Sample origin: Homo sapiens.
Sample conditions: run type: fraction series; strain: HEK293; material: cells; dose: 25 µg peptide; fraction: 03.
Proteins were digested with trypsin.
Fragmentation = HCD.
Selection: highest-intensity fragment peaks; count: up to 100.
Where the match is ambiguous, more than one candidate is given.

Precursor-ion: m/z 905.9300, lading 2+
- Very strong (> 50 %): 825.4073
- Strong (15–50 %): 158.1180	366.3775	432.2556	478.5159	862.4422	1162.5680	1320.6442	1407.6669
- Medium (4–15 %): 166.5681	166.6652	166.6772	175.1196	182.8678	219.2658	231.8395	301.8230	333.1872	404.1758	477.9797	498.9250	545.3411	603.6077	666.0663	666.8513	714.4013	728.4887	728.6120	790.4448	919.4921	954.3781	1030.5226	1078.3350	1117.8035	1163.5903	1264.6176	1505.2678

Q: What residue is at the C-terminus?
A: Arginine, i.e. R.

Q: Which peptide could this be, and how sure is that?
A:
1. SSQTSGTNEQ[Deamidated]SSAIVSAR	90%
2. SSQTSGTN[Deamidated]EQSSAIVSAR	5%
These differ only in where the modification sits.

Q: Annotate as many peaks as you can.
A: 175.1196 (y_1), 333.1872 (y_3), 404.1758 (b_4), 432.2556 (y_4), 545.3411 (y_5), 790.4448 (y_8), 919.4921 (y_9), 1030.5226 (y_10-H2O), 1162.5680 (y_11), 1320.6442 (y_13), 1407.6669 (y_14)

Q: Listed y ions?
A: y1, y3, y4, y5, y8, y9, y11, y13 and y14.

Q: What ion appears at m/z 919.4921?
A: The peak at m/z 919.4921 is y_9: the last 9 residues (QSSAIVSAR), charge 1+.

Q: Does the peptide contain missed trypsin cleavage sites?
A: The peptide contains none.